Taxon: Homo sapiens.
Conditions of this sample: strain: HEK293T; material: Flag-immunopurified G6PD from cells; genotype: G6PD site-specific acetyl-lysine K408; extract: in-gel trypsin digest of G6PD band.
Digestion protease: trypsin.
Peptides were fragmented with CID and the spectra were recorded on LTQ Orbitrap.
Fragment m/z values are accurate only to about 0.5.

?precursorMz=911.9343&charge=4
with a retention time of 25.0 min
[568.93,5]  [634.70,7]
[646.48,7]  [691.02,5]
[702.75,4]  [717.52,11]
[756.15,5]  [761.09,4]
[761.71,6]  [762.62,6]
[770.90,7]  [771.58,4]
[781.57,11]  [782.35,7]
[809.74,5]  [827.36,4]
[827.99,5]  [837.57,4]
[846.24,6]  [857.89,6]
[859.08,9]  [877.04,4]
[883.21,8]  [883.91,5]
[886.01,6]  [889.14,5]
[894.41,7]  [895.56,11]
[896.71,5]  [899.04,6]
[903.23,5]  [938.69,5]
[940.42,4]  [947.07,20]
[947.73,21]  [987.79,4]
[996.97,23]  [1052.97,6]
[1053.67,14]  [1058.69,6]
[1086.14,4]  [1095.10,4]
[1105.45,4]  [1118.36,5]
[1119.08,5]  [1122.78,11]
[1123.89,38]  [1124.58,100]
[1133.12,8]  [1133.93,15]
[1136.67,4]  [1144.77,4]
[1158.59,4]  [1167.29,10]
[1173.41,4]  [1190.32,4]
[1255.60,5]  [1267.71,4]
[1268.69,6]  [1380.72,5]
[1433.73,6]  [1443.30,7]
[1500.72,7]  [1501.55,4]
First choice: DVMQNH(+57.02)LLQMLC(+57.02)LVAMEKPASTNSDDVRDEK (0.25); alternatively DVM(+57.02)QNHLLQMLC(+57.02)LVAMEKPASTNSDDVRDEK (0.20); alternatively D(+57.02)VMQNHLLQMLC(+57.02)LVAMEKPASTNSDDVRDEK (0.20); alternatively (+57.02)-DVMQNHLLQMLC(+57.02)LVAMEKPASTNSDDVRDEK (0.15); alternatively something unlisted (0.20)
The doubt is over which residue is modified.
Source protein: Glucose-6-phosphate 1-dehydrogenase (G6PD, P11413)
What each peak is for the leading candidate:
y(5) 646.48
y(13) 1433.73
y(13) 2+ 717.52
y(14) 2+ +K 781.57
y(17) 2+ +AME 947.07
y(18) 2+ +V 996.97
y(20) 2+ +C(+57.02)L 1133.12
b(7) 895.56
b(9) +LQ 1136.67
b(10) +M 1267.71
b(11) +L 1380.72
b(30) 3+ 1167.29
b(29) 3+ or y(20)-H2O 2+ 1123.89
b(7) 13C 896.71